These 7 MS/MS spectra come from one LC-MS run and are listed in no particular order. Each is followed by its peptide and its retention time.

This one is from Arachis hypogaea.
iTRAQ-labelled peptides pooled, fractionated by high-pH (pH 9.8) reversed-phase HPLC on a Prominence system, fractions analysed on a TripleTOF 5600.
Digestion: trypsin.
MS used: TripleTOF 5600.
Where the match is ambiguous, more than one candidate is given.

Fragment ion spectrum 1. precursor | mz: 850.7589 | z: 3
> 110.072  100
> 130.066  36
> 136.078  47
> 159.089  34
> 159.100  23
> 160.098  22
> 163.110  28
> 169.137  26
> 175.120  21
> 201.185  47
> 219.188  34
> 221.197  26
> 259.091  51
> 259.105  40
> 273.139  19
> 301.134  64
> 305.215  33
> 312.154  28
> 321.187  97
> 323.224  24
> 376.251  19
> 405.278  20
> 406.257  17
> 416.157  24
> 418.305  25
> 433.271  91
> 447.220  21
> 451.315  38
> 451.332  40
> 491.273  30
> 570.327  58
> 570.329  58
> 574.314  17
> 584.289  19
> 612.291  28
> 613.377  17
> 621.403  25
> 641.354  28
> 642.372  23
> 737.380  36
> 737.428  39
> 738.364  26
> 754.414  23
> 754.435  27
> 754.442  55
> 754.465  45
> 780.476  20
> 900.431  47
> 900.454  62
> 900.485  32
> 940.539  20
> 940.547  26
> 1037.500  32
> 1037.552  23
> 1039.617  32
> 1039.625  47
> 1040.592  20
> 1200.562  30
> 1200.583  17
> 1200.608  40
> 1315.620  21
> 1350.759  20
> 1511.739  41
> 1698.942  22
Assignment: (itraq8)-QHALWVPVDYHYYQIASR (confidence 99%)
Marked peaks: {"y1": 175.120, "y6": 737.380, "y7": 900.454, "y8": 1037.500, "y9": 1200.583, "y10": 1315.620, "y12": 1511.739, "b1": 433.271, "b2": 570.329, "b3^2": 321.187, "b4": 754.442, "b5": 940.539, "b6": 1039.617, "b9": 1350.759, "b4-NH3": 737.428, "a1": 405.278, "a3": 613.377, "PVD internal": 312.154, "DYH internal": 416.157, "Imm-H": 110.072, "Imm-Y": 136.078, "Imm-W": 159.089, "intact tag": 305.215}
Elution time: 31.5 minutes

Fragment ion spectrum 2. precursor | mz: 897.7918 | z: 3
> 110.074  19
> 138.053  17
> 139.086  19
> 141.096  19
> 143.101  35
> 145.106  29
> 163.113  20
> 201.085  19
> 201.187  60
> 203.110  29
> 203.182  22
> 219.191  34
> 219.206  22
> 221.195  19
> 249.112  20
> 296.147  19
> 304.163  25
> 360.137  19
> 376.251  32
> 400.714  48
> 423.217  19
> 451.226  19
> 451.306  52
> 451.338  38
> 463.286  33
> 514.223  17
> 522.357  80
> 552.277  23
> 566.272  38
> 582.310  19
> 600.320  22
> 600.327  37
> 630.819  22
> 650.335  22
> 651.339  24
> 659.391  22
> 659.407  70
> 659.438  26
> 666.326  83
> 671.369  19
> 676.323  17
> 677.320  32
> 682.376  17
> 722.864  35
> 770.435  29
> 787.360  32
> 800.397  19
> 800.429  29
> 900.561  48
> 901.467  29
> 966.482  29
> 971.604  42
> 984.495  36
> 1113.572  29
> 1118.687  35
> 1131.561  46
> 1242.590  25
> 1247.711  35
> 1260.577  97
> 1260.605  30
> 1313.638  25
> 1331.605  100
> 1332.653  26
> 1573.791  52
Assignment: (itraq8)-ASHAETTEEALEFALQHAK(itraq8) (confidence 99%)
Marked peaks: {"y2": 522.357, "y3": 659.407, "y5": 900.561, "y6": 971.604, "y8": 1247.711, "b1": 376.251, "b2": 463.286, "b4": 671.369, "b5": 800.429, "b5^2": 400.714, "b6": 901.467, "b8": 1131.561, "b8^2": 566.272, "b9": 1260.605, "b10^2": 666.326, "b11^2": 722.864, "b12": 1573.791, "y4-NH3": 770.435, "b7-H2O": 984.495, "b9-H2O": 1242.590, "b10-H2O": 1313.638, "Imm-H": 110.074}
Elution time: 32.3 minutes

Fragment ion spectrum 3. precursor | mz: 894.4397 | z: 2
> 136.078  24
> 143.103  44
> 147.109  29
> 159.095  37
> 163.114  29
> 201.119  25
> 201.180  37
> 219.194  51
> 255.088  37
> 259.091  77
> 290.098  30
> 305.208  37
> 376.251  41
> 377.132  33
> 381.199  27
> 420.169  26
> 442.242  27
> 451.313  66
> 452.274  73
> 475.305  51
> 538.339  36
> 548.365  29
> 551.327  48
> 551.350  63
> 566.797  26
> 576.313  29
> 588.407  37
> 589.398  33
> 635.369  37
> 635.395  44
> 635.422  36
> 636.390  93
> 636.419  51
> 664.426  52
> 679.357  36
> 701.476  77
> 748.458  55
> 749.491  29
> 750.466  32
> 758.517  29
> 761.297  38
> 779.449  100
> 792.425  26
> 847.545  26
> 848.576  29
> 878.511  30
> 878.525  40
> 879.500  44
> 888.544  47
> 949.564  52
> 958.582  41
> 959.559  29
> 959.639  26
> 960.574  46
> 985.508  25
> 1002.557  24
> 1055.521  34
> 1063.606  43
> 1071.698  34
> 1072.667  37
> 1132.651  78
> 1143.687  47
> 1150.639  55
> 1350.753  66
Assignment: (itraq8)-FVIDVANSLSSSNM (confidence 99%)
Marked peaks: {"b1": 452.274, "b2": 551.350, "b3": 664.426, "b4": 779.449, "b5": 878.525, "b6": 949.564, "b7": 1063.606, "b8": 1150.639, "b10": 1350.753}
Elution time: 54.9 minutes

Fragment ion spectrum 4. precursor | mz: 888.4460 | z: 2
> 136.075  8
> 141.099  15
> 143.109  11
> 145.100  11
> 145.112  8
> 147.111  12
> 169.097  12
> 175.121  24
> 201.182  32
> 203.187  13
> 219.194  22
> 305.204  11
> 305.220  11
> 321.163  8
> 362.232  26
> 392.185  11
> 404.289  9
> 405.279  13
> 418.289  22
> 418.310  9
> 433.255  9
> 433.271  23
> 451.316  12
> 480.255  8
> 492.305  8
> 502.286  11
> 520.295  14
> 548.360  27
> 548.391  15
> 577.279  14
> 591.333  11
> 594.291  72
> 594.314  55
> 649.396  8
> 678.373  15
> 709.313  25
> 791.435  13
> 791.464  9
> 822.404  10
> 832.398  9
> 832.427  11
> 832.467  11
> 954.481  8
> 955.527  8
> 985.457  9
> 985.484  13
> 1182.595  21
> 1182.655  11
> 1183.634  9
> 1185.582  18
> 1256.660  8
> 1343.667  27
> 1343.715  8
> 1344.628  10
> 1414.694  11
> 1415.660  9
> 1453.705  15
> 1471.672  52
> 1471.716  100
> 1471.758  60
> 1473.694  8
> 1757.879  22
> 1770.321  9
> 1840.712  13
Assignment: (itraq8)-GASASIYIDNAAYR (confidence 95%)
Marked peaks: {"y1": 175.121, "y4": 480.255, "y5": 594.291, "y6": 709.313, "y7": 822.404, "y8": 985.484, "y10": 1185.582, "y12": 1343.667, "y13": 1414.694, "b1": 362.232, "b2": 433.271, "b3": 520.295, "b4": 591.333, "b5": 678.373, "b6": 791.464, "y3-NH3": 392.185, "y5-NH3": 577.279, "b3-H2O": 502.286, "a2": 405.279, "a3": 492.305, "Imm-Y": 136.075}
Elution time: 19.5 minutes

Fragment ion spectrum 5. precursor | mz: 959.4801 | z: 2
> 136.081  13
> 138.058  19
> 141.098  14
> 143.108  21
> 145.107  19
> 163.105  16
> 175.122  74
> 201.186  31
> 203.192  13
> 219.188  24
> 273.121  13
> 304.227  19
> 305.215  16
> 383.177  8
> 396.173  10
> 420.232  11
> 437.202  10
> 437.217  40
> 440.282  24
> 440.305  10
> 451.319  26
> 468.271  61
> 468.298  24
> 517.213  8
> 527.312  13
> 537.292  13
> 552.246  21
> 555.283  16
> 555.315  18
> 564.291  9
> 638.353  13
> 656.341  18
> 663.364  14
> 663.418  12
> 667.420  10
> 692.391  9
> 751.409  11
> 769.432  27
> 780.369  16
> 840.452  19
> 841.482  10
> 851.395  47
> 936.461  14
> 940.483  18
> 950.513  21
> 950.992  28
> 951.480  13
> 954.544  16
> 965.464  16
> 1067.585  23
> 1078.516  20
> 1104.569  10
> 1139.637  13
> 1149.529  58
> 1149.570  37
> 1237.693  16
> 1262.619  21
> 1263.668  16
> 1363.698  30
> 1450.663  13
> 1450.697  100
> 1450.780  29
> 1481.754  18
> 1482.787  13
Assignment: (itraq8)-YSTIANIAVEDFDR (confidence 99%)
Marked peaks: {"y1": 175.122, "y3": 437.217, "y4": 552.246, "y7": 851.395, "y9": 1078.516, "y10": 1149.570, "y11": 1262.619, "y12": 1363.698, "y13": 1450.697, "b1": 468.271, "b2": 555.315, "b4": 769.432, "b7": 1067.585, "b9": 1237.693, "b11": 1481.754, "y2-NH3": 273.121, "b2-H2O": 537.292, "b3-H2O": 638.353, "a1": 440.282, "a2": 527.312, "prec-NH3^2": 950.992, "intact tag": 305.215}
Elution time: 45.9 minutes

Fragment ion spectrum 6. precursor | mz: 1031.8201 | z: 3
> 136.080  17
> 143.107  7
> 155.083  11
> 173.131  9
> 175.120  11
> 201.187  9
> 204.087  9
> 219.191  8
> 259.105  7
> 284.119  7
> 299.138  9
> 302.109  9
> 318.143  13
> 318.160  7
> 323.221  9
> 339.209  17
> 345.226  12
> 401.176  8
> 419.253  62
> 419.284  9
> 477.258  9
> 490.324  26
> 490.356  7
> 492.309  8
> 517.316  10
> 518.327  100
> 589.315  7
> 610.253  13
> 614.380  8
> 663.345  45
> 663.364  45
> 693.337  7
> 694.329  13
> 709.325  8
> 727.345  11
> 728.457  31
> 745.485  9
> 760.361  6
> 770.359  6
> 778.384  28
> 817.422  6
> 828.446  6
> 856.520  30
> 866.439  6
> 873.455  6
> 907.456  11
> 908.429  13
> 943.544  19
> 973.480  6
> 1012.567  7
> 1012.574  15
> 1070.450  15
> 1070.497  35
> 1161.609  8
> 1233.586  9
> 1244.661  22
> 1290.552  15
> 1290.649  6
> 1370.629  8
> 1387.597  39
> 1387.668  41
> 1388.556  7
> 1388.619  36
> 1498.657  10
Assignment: (itraq8)-NVPLQSSMTVTDEPGYYEDGNFGIR (confidence 99%)
Marked peaks: {"y1": 175.120, "y3": 345.226, "y6": 663.364, "y7": 778.384, "y9": 1070.497, "y11": 1290.552, "y12^2": 694.329, "b1": 419.253, "b2": 518.327, "b4": 728.457, "b5": 856.520, "b6": 943.544, "b8": 1161.609, "y5-NH3": 589.315, "y7-H2O": 760.361, "y13-H2O": 1498.657, "b7-H2O": 1012.574, "b9-H2O": 1244.661, "a2": 490.324, "PG internal": 155.083, "PGY internal": 318.143, "PGYYE internal": 610.253}
Elution time: 36.0 minutes

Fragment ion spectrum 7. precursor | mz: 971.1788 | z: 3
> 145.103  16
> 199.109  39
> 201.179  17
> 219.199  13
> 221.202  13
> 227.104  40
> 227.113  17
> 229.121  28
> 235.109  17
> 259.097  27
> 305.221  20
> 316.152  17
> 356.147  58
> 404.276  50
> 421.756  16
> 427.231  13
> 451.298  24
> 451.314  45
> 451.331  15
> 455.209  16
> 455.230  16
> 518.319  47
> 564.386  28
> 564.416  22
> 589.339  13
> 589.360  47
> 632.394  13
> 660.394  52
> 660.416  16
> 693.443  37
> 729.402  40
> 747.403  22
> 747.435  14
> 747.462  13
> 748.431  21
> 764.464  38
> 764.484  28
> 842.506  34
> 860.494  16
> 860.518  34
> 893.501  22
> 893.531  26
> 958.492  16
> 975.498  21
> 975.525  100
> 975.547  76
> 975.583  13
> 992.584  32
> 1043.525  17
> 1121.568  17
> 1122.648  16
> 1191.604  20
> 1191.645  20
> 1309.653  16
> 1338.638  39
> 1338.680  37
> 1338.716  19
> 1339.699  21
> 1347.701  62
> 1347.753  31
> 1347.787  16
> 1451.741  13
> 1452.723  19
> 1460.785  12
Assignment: (itraq8)-VNAASLDFSEILPEEVEAELK(itraq8) (confidence 99%)
Marked peaks: {"y1": 451.314, "y3": 693.443, "y4": 764.484, "y5": 893.531, "y6": 992.584, "y9": 1347.753, "b1": 404.276, "b2": 518.319, "b3": 589.360, "b4": 660.394, "b5": 747.435, "b6": 860.518, "b7": 975.547, "b10": 1338.680, "b11": 1451.741, "y4-NH3": 747.462, "y6-NH3": 975.583, "b6-H2O": 842.506, "b9-H2O": 1191.645, "SLD internal": 316.152, "PEE internal": 356.147}
Elution time: 56.0 minutes